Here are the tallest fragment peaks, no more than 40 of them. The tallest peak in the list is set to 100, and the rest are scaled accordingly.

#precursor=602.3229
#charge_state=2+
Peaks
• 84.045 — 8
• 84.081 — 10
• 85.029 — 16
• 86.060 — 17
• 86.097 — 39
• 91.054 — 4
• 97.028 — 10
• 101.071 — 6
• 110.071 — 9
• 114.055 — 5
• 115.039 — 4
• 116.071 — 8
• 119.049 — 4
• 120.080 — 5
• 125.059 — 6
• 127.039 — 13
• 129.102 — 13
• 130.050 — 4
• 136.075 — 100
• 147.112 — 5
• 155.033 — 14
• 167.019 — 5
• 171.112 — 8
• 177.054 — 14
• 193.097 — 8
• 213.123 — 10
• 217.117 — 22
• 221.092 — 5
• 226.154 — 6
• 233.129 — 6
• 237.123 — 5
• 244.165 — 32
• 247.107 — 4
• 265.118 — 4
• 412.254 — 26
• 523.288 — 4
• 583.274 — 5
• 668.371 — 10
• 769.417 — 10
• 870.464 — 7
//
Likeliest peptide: IGYTTGAQPAPK
Probability: 0.99
Other possibilities: none found
Modified residues: none
Molecular formula: C54H86N14O17
Precursor error: +1.4 ppm
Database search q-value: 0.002
Source protein: Cell wall protein phiA (phiA, A2R2S8)
Location: 102-113
Taxon: Aspergillus niger
Neutral mass: 1202.631 Da
Order taken from the database: I1-G2, G6-Q8, P9-A10
Ion assignments: 147.112 y1 | 244.165 y2 | 412.254 y4 | 668.371 y7 | 769.417 y8 | 870.464 y9 | 171.112 b2 | 129.102 y1-H2O | 226.154 y2-H2O | 523.288 y5-NH3 | 193.097 int(GY-CO) | 221.092 int(GY) | 237.123 int(YT-CO) | 247.107 int(YT-H2O) | 265.118 int(YT) | 84.045 imm(Q-NH3) | 84.081 imm(K-NH3) | 86.097 imm(L/I) | 101.071 imm(Q) | 136.075 imm(Y)

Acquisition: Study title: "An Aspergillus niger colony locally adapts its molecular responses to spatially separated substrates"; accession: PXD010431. Source organism: Aspergillus niger. Colony section proteins digested with trypsin; peptides analysed by LC-MS/MS on a Q Exactive. Digested with trypsin. MS/MS acquired on Q Exactive.